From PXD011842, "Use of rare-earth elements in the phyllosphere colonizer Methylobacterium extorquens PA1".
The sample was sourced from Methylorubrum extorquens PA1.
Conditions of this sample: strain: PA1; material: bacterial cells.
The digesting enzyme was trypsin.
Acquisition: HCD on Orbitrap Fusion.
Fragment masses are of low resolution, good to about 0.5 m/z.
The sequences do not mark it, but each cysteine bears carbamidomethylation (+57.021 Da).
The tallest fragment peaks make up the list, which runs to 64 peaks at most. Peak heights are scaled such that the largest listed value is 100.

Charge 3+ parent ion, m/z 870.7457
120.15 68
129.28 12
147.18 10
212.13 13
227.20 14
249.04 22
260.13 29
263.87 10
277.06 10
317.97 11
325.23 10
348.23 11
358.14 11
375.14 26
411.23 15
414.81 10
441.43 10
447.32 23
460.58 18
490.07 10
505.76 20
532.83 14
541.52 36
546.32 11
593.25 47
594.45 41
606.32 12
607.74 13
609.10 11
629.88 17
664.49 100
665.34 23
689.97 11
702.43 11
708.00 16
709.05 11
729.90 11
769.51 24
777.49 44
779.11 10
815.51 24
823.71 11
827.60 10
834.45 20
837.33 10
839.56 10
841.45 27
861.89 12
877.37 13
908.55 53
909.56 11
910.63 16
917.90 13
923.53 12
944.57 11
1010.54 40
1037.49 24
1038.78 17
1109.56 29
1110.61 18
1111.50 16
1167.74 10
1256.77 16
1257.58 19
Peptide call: LGWSHGDQEVFSTEEMIAAFDLK - 99%
Calculated mass: 2609.2108 Da
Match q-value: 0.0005
Taxon: Methylorubrum extorquens
Observed mass: 2609.215 Da
Peak identities: y6+ (664.49); imm. F (120.15); y8+ (908.55); y5+ (593.25); y7+ (777.49); b9+ (1010.54); b10+ (1109.56); y2+ (260.13); y3+ (375.14); y9+ (1037.49); y6+ isotope (665.34); b9++ (505.76); b10+ isotope (1110.61); b11+ (1256.77); y8+ isotope (909.56); y3-NH3+ (358.14); b8++ (441.43); y1+ (147.18)